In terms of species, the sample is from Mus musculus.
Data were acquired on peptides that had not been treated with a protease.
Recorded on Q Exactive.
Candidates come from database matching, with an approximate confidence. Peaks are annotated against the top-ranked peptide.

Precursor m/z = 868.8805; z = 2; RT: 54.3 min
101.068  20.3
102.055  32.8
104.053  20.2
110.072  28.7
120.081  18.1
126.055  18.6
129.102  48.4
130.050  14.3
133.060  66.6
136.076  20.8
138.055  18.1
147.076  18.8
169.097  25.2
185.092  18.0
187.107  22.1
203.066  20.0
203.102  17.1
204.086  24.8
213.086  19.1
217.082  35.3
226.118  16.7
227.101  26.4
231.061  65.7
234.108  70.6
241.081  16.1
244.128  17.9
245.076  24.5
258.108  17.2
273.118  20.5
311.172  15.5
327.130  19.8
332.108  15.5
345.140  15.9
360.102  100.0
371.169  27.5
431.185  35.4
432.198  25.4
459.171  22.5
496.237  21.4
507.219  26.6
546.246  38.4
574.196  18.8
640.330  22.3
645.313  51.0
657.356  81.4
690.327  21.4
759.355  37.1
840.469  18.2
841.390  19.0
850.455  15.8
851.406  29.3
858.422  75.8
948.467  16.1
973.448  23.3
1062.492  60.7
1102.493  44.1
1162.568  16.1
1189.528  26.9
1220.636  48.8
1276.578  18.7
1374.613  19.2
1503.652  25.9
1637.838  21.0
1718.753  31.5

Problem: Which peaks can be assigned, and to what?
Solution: 133.060 = y1 | 234.108 = y2 | 432.198 = b3 | 546.246 = b4 | 645.313 = b5 | 759.355 = b6 | 858.422 = b7 | 973.448 = b8 | 1102.493 = b9 | 1189.528 = b10 | 1374.613 = b12 | 1503.652 = b13 | 217.082 = y2-NH3 | 345.140 = y3-H2O | 841.390 = b7-NH3 | 273.118 = int(SGQ) | 332.108 = int(DES) | 102.055 = imm(E) | 110.072 = imm(H) | 120.081 = imm(F)

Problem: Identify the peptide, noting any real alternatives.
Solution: FFHNVNVDESGQETN [near certain, 99%]

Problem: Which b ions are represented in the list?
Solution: b3, b4, b5, b6, b7, b8, b9, b10, b12 and b13.

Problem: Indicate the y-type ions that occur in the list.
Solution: y1 and y2.

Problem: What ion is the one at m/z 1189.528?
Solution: The identity of the m/z 1189.528 peak is b10: the first 10 residues (FFHNVNVDES), charge 1+.

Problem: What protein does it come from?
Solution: RIKEN cDNA 5430402E10 gene (5430402E10Rik, Q9D3N5), residues 115 to 129; number of other genes with the same peptide: 1.